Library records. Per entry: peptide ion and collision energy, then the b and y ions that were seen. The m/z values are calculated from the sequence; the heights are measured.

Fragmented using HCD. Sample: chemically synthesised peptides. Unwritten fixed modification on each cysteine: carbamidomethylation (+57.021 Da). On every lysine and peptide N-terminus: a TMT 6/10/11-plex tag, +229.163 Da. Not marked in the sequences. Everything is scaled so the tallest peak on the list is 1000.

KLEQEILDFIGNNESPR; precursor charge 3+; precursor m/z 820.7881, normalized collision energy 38
175.119	40 (y1+)
272.172	80 (y2+)
294.218	60 (b1++)
350.760	30 (b2++)
359.204	120 (y3+)
415.281	240 (b3++)
479.310	180 (b4++)
488.246	30 (y4+)
543.832	1000 (b5++)
587.428	50 (b1+)
600.374	420 (b6++)
602.289	40 (y5+)
656.916	140 (b7++)
700.512	20 (b2+)
714.429	760 (b8++)
716.332	40 (y6+)
773.354	350 (y7+)
787.963	140 (b9++)
829.555	50 (b3+)
844.505	30 (b10++)
873.016	20 (b11++)
886.438	160 (y8+)
957.613	30 (b4+)
1033.506	260 (y9+)
1086.656	80 (b5+)
1143.623	20 (b16++)
1148.533	200 (y10+)
1199.740	30 (b6+)
1261.617	140 (y11+)
1312.824	10 (b7+)
1374.701	50 (y12+)
1427.851	20 (b8+)
1503.744	10 (y13+)

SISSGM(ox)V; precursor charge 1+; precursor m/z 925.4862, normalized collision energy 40
317.202	1000 (b1+)
430.286	940 (b2+)
517.318	730 (b3+)
604.350	470 (b4+)
661.372	530 (b5+)
808.407	90 (b6+)

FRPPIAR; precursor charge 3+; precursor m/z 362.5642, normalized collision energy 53
175.119	1000 (y1+)
228.650	30 (y4++)
246.156	300 (y2+)
267.173	80 (b2++)
277.176	10 (y5++)
315.700	70 (b3++)
359.240	150 (y3+)
364.226	10 (b4++)
377.239	270 (b1+)
456.293	260 (y4+)
553.346	80 (y5+)

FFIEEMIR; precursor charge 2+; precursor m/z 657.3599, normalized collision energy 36
175.119	770 (y1+)
288.203	80 (y2+)
377.239	370 (b1+)
419.243	340 (y3+)
524.307	350 (b2+)
548.286	360 (y4+)
637.391	320 (b3+)
677.329	130 (y5+)
766.434	530 (b4+)
790.413	180 (y6+)
895.476	1000 (b5+)
937.481	460 (y7+)
1026.517	430 (b6+)

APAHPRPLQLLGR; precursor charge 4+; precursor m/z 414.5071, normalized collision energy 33
175.119	50 (y1+)
232.140	70 (y2+)
301.207	150 (b1+)
303.682	60 (b4++)
345.224	120 (y3+)
396.244	20 (y10+++)
398.260	50 (b2+)
399.907	50 (b9+++)
430.259	10 (b6++)
452.274	10 (y12+++)
458.309	100 (y4+)
469.297	630 (b3+)
476.806	20 (y8++)
525.333	1000 (y9++)
535.327	70 (b8++)
586.367	20 (y5+)
593.862	40 (y10++)
599.356	80 (b9++)
606.356	20 (b4+)
629.381	10 (y11++)
655.898	10 (b10++)
796.504	90 (y7+)

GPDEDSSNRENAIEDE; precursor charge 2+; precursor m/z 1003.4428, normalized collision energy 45
148.060	100 (y1+)
263.087	100 (y2+)
287.192	620 (b1+)
384.244	40 (b2+)
499.271	1000 (b3+)
594.278	50 (b9++)
628.314	210 (b4+)
658.799	10 (b10++)
715.821	60 (b11++)
743.341	590 (b5+)
751.339	20 (b12++)
830.373	170 (b6+)
872.403	20 (b14++)
917.405	90 (b7+)
975.438	40 (y8+)
1031.448	100 (b8+)
1089.481	30 (y9+)
1176.513	20 (y10+)
1263.545	110 (y11+)
1378.572	30 (y12+)
1507.614	20 (y13+)

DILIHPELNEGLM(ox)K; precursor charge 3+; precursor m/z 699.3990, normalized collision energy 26
345.197	30 (b1+)
376.276	110 (y1+)
411.258	240 (b5++)
458.281	30 (b2+)
459.784	20 (b6++)
468.755	10 (y6++)
523.311	140 (y2+)
524.305	390 (b7++)
525.297	70 (y7++)
571.365	90 (b3+)
580.847	360 (b8++)
636.395	70 (y3+)
637.869	260 (b9++)
638.344	1000 (y9++)
684.449	440 (b4+)
702.390	430 (b10++)
706.874	80 (y10++)
730.901	140 (b11++)
787.443	140 (b12++)
821.508	620 (b5+)
860.961	50 (b13++)
876.500	10 (y13++)
936.502	210 (y6+)
1049.586	110 (y7+)
1160.688	10 (b8+)
1178.629	20 (y8+)
1275.682	100 (y9+)

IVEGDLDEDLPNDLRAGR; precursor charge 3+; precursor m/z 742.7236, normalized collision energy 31
175.119	40 (y1+)
232.140	10 (y2+)
286.685	520 (y5++)
303.178	30 (y3+)
343.254	100 (b1+)
344.198	20 (y6++)
442.323	60 (b2+)
449.746	170 (y8++)
506.288	1000 (y9++)
563.802	70 (y10++)
571.365	70 (b3+)
572.363	70 (y5+)
628.323	270 (y11++)
685.837	10 (y12++)
828.403	50 (y15++)
856.498	60 (b6+)
892.924	30 (y16++)
898.485	70 (y8+)
942.458	100 (y17++)
962.497	20 (b15++)
971.525	180 (b7+)
1011.569	20 (y9+)
1026.526	40 (b17++)
1100.567	40 (b8+)
1215.594	370 (b9+)
1328.678	60 (b10+)
1654.801	60 (b13+)
1655.798	40 (y15+)

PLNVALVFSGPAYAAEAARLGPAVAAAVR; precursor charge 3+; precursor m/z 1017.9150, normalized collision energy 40
175.119	820 (y1+)
274.187	30 (y2+)
416.262	90 (y4+)
440.307	440 (b2+)
487.299	120 (y5+)
554.350	1000 (b3+)
586.367	50 (y6+)
611.873	320 (y13++)
653.418	550 (b4+)
676.394	40 (y14++)
724.456	1000 (b5+)
747.431	50 (y16++)
754.457	160 (y8+)
811.478	400 (y9+)
837.540	950 (b6+)
913.008	100 (y19++)
924.562	320 (y10+)
936.608	670 (b7+)
941.518	210 (y20++)
985.034	200 (y21++)
1058.568	440 (y22++)
1064.591	90 (b19++)
1083.676	190 (b8+)
1108.103	370 (y23++)
1149.644	90 (b21++)
1164.645	390 (y24++)
1170.708	170 (b9+)
1200.163	600 (y25++)
1222.738	70 (y13+)
1227.730	160 (b10+)
1249.698	270 (y26++)
1306.719	260 (y27++)
1354.260	50 (b26++)
1363.261	70 (y28++)
1439.313	100 (b28++)

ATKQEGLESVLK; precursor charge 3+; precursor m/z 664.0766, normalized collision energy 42
301.207	310 (b1+)
376.276	1000 (y1+)
380.260	130 (b3++)
402.255	120 (b2+)
444.289	170 (b4++)
489.360	690 (y2+)
508.811	410 (b5++)
537.321	460 (b6++)
588.428	210 (y3+)
593.863	360 (b7++)
658.385	910 (b8++)
675.460	340 (y4+)
701.901	650 (b9++)
751.435	140 (b10++)
794.987	50 (y10++)
804.503	210 (y5+)
807.977	120 (b11++)
845.511	90 (y11++)
887.571	50 (b4+)
974.608	210 (y7+)
1073.635	70 (b6+)
1103.651	80 (y8+)
1315.762	60 (b8+)
1402.794	50 (b9+)

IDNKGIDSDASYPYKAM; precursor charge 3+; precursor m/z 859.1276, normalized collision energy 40
343.254	260 (b1+)
419.738	40 (y5++)
458.281	680 (b2+)
465.295	110 (b4++)
493.805	270 (b5++)
550.347	150 (b6++)
572.324	120 (b3+)
578.353	370 (y3+)
607.861	800 (b7++)
651.377	80 (b8++)
708.890	1000 (b9++)
741.417	190 (y4+)
744.409	210 (b10++)
787.925	230 (b11++)
838.469	880 (y5+)
869.457	50 (b12++)
929.582	30 (b4+)
986.604	40 (b5+)
1001.533	100 (y6+)
1002.529	60 (y14++)
1088.565	60 (y7+)
1159.602	70 (y8+)
1214.714	60 (b7+)
1361.661	40 (y10+)
1416.773	50 (b9+)